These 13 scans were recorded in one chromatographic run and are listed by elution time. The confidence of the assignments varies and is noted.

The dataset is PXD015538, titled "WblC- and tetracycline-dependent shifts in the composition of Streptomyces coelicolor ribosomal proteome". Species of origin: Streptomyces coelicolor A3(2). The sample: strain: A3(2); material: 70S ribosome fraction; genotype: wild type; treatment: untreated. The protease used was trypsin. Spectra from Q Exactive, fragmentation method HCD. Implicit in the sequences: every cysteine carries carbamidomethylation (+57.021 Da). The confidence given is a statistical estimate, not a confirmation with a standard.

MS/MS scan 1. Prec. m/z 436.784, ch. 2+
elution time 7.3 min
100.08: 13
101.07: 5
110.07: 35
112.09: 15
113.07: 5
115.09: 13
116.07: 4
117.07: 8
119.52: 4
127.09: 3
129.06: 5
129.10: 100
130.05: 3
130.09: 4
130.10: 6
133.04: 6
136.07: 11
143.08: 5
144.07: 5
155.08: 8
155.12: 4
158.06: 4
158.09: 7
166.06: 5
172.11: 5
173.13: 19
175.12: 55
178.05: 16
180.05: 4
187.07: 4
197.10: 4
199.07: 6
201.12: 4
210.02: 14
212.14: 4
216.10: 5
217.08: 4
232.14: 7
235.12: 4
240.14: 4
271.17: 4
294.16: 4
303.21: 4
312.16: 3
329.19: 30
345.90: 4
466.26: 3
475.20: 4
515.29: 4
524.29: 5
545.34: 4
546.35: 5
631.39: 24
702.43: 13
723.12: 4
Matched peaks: no ion series assigned
Sequence: no peptide assigned
Measured neutral mass: 871.553 Da

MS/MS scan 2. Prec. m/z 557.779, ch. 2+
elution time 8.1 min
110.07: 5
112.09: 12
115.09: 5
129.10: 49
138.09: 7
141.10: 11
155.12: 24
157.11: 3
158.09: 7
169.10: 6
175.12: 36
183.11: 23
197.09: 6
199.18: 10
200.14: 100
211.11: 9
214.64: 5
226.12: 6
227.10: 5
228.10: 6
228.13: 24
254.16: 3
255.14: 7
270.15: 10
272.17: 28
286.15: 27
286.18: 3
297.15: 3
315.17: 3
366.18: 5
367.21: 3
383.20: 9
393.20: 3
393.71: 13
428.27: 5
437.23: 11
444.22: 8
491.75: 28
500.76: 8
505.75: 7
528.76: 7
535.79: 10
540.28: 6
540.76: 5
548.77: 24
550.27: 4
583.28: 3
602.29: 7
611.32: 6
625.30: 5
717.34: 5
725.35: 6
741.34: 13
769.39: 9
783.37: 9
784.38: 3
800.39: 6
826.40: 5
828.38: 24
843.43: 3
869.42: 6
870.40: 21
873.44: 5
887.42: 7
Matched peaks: no ion series assigned
Sequence: no confident match
Measured neutral mass: 1113.543 Da

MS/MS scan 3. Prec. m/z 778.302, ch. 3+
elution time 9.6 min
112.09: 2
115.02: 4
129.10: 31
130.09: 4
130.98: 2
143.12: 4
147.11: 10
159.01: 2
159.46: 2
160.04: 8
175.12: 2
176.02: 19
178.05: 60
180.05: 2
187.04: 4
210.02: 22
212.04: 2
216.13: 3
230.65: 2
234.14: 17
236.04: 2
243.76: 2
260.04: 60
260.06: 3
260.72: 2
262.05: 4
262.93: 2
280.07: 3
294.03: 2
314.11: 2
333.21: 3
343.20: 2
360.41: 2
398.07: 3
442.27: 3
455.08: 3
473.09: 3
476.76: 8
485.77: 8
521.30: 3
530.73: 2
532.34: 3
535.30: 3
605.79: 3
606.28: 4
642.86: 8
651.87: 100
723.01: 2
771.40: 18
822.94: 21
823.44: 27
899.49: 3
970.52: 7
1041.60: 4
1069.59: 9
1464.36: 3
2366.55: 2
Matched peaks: no ion series assigned
Sequence: not identified
Measured neutral mass: 2331.884 Da

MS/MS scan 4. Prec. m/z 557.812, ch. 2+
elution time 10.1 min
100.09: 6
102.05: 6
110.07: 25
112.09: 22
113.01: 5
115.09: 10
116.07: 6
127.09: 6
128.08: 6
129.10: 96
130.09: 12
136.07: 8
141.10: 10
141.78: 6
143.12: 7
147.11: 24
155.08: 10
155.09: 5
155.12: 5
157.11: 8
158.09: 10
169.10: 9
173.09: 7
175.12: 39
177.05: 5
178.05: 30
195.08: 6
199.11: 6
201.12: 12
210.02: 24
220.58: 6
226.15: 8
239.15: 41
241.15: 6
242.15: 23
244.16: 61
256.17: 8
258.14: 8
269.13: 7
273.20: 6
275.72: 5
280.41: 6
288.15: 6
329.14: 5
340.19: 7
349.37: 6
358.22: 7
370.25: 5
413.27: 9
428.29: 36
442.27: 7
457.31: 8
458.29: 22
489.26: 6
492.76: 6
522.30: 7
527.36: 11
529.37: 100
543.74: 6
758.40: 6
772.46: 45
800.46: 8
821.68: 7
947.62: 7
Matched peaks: no ion series assigned
Sequence: no reliable match
Measured neutral mass: 1113.609 Da

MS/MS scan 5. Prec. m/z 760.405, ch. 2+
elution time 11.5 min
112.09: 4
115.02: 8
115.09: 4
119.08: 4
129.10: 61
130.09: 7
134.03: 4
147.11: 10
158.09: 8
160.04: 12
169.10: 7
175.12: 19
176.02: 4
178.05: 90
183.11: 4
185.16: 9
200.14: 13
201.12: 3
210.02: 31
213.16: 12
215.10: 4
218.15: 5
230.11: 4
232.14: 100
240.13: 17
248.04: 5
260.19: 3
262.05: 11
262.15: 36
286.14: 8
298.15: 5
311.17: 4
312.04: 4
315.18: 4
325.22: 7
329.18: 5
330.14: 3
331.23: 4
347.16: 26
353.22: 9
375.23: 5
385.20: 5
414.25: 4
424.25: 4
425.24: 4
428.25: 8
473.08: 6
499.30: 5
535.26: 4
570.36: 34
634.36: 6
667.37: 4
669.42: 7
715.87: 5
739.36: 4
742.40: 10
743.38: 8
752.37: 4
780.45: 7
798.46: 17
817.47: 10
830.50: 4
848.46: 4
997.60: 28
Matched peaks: no ion series assigned
Sequence: no reliable match
Measured neutral mass: 1518.795 Da

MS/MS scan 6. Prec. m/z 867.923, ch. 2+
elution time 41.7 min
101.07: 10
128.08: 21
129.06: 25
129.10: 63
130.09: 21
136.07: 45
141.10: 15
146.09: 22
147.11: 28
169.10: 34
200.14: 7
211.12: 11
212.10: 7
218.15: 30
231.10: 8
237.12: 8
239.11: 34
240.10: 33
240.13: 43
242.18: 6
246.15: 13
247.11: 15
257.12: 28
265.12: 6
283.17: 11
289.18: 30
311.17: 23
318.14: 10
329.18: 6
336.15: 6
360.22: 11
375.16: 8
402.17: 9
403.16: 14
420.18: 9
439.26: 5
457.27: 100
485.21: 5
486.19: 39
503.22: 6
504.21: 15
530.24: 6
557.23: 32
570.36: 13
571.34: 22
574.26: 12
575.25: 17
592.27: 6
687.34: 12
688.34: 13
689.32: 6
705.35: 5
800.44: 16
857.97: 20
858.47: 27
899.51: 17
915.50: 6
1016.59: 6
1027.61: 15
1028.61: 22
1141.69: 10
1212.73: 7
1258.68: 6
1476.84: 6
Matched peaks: y2 = 246.15
Sequence: ILEEVEGKDVDFDAR
ID confidence: low, 40%
Could also be: AMATGSARLESCPRAR at M+1 [very low, 10%]
The fragments do not clearly separate these candidates.
Measured neutral mass: 1733.831 Da
Probably co-isolated: QQYTAIKVTEIPAAAK (2+, m/z 866.48): y1 = 147.11 | y2 = 218.15 | b2 = 257.12 | y3 = 289.18 | y4 = 360.22 | b3 = 420.18 | y6 = 570.36 | b6 = 705.35

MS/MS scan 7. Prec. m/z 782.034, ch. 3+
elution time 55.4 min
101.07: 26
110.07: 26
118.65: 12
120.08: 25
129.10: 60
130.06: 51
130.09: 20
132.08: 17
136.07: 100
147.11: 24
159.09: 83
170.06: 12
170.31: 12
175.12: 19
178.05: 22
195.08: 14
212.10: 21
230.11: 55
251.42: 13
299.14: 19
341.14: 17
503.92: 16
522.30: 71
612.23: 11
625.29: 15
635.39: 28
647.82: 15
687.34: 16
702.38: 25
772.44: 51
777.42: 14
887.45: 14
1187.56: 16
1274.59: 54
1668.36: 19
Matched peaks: y1 = 175.12 | y4 = 522.30 | y5 = 635.39 | y6 = 772.44 | y11 = 1274.59 | y12²⁺ = 687.34 | internal-TQ-H2O = 212.10 | internal-TQ = 230.11 | imm. Q = 101.07 | imm. H = 110.07 | imm. Y = 136.07 | imm. W = 159.09
Sequence: WTQTQYYVGTNDDHLALYR
ID confidence: high, 90%
Could also be: nothing close
Modified residues: none
Molecular formula: C106H150N28O33
Explained intensity: 54%
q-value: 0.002
Measured neutral mass: 2343.080 Da

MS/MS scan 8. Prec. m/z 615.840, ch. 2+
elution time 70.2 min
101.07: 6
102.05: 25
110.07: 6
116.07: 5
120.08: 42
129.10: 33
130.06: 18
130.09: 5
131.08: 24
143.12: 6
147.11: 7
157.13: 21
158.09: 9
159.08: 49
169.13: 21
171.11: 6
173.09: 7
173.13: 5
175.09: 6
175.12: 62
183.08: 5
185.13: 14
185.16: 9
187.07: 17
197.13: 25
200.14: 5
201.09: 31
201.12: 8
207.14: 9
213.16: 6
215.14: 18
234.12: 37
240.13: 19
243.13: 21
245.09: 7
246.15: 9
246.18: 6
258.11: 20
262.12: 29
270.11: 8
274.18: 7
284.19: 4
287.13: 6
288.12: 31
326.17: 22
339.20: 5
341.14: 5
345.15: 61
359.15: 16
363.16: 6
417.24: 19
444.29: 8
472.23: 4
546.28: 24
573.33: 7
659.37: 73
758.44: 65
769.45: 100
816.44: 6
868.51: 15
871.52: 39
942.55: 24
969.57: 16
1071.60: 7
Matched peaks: y1 = 175.12 | y3 = 417.24 | y4 = 546.28 | y5 = 659.37 | y6 = 758.44 | y7 = 871.52 | y8 = 942.55 | y9 = 1071.60 | b2 = 159.08 | b3 = 288.12 | b4 = 359.15 | b5 = 472.23 | y1-NH3 = 158.09 | y2-NH3 = 287.13 | b3-H2O = 270.11 | b4-H2O = 341.14 | a2 = 131.08 | internal-GEA = 258.11 | internal-ALV = 284.19 | imm. E = 102.05
Sequence: TGEALVIELER at M+1
ID confidence: high, 90%
Could also be: nothing close
Modified residues: none
Molecular formula: C53H92N14O19
Explained intensity: 42%
Measured neutral mass: 1229.665 Da (M+1 peak)

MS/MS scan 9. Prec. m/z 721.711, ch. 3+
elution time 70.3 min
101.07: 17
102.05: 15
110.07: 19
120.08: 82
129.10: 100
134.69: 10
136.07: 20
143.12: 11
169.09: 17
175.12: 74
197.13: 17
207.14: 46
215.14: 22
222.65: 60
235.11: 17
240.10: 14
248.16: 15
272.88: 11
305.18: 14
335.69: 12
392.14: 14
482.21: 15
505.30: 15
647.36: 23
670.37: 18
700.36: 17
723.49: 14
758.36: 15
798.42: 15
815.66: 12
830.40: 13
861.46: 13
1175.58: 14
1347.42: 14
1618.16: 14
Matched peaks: no ion series assigned
Sequence: unknown
Measured neutral mass: 2162.111 Da

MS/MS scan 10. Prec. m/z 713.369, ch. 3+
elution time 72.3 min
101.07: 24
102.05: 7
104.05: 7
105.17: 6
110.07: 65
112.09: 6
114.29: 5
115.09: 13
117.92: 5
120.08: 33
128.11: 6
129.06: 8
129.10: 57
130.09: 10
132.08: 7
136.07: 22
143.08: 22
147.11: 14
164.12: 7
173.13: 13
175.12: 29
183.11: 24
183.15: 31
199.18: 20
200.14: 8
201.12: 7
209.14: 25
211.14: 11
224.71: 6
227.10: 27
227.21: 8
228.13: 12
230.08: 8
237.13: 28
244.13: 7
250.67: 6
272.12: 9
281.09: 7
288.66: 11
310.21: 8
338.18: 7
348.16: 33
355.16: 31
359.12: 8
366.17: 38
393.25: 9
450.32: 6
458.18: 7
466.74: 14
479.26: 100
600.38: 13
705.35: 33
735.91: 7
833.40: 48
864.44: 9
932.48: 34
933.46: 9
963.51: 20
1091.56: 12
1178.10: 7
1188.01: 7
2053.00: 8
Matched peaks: no ion series assigned
Sequence: unknown
Measured neutral mass: 2137.085 Da

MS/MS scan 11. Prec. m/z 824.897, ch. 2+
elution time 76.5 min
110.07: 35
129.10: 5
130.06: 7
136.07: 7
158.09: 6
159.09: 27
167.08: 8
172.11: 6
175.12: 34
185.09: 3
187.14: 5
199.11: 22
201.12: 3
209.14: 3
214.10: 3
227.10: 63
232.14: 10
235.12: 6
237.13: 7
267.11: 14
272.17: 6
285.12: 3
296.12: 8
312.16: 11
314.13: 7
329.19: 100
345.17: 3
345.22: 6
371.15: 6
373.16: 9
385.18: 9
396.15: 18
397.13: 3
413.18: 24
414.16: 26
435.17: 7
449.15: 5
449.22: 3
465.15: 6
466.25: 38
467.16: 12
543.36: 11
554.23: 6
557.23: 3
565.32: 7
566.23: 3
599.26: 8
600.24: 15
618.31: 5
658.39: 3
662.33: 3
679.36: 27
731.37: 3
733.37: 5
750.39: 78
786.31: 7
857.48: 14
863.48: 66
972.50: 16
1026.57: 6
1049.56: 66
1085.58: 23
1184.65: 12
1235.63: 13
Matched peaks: no ion series assigned
Sequence: none found
Measured neutral mass: 1647.779 Da

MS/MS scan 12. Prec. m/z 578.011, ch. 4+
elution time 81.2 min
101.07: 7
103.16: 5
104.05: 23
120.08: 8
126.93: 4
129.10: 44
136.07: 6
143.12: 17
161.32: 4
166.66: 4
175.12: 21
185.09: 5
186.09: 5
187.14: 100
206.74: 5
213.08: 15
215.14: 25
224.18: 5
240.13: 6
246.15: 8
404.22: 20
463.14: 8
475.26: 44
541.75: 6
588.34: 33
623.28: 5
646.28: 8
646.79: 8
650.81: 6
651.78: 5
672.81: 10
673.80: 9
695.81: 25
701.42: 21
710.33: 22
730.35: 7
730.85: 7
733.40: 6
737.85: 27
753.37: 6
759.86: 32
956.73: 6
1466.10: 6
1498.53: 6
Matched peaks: no ion series assigned
Sequence: unidentified
Measured neutral mass: 2308.015 Da

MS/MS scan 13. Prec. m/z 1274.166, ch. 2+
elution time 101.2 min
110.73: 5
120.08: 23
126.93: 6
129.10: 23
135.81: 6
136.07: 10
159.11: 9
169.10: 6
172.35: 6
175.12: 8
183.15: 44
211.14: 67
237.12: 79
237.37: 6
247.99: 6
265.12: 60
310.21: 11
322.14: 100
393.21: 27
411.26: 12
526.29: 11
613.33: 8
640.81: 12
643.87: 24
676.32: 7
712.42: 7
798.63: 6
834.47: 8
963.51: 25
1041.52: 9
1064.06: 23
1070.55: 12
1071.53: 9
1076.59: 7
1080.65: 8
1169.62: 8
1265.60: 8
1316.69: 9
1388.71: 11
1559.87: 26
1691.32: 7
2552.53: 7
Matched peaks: y8 = 1070.55 | y9 = 1169.62 | y10 = 1316.69 | y18²⁺ = 1064.06 | b2 = 265.12 | b3 = 322.14 | y1-H2O = 129.10 | b6-H2O = 613.33 | a2 = 237.12 | internal-PL-CO = 183.15 | internal-PL = 211.14 | internal-VPL = 310.21 | internal-PLVT = 411.26 | internal-PLVTD = 526.29 | imm. F = 120.08 | imm. Y = 136.07
Sequence: TYGVPLVTDTLAFVYNKELFEK
ID confidence: high, 90%
Could also be: nothing close
Modified residues: none
Molecular formula: C121H183N25O35
Explained intensity: 65%
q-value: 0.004
Measured neutral mass: 2546.317 Da